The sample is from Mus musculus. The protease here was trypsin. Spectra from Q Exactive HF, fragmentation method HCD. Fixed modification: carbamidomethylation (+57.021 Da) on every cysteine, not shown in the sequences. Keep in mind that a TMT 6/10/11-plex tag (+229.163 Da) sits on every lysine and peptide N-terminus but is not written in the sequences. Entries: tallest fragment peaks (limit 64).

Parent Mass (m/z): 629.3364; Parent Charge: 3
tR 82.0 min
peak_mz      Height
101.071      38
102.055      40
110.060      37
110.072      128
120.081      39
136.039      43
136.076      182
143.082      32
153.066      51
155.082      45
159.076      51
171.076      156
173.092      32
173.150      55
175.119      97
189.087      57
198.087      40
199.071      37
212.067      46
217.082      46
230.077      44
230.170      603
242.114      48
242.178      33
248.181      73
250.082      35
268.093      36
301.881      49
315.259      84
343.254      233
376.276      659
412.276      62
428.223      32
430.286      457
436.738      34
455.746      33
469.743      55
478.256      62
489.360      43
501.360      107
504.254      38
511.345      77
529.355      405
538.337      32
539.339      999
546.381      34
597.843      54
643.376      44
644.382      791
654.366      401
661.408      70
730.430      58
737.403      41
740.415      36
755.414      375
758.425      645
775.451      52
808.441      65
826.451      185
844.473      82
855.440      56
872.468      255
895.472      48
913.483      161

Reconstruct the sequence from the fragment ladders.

The precursor is at m/z 629.3364, its charge is 3+, and its neutral mass is 1884.987 Da.

y series, C-terminal residue first, counted from water plus a proton (19.018):
y1 376.276: +357.258 = K(+229.16)
y2 539.339: +163.063 = Y
y3 654.366: +115.027 = D
y4 755.414: +101.048 = T
y5 826.451: +71.037 = A
y6 913.483: +87.032 = S
How far from the last y ion to MH+? 972.51 = a stretch that the mass alone does not identify

b series | from N-terminus | start H+ (1.007):
b1 343.254: +342.247 = L/I with the terminal +229.16
b2 430.286: +87.032 = S
b3 529.355: +99.069 = V
b4 644.382: +115.027 = D
b5 758.425: +114.043 = N
b6 872.468: +114.043 = N

Joining the ladders at b 872.468 and y 913.483: 101.05 = T

The matched peptide is LSVDNNTSATDYK, calculated mass 1884.983 Da. The steps do not tell L from I, so the letters chosen there are not shown by the ladders.

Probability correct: 99%
Peak annotations: imm(Y) (136.076); int. AT-H2O (155.082); int. SA (159.076); int. TS-H2O (171.076); int. AT (173.092); int. TS (189.087); int. TD-H2O (199.071); int. TD (217.082); int. DN (230.077); cleaved tag (230.170); a1 (315.259); b1 (343.254); y1 (376.276); b2-H2O (412.276); b2 (430.286); a3 (501.360); b3-H2O (511.345); b3 (529.355); y2 (539.339); b4 (644.382); y3 (654.366); a5 (730.430); y4-H2O (737.403); b5-H2O (740.415); y4 (755.414); b5 (758.425); y5-H2O (808.441); y5 (826.451); a6 (844.473); b6-NH3 (855.440); b6 (872.468); y6-H2O (895.472); y6 (913.483)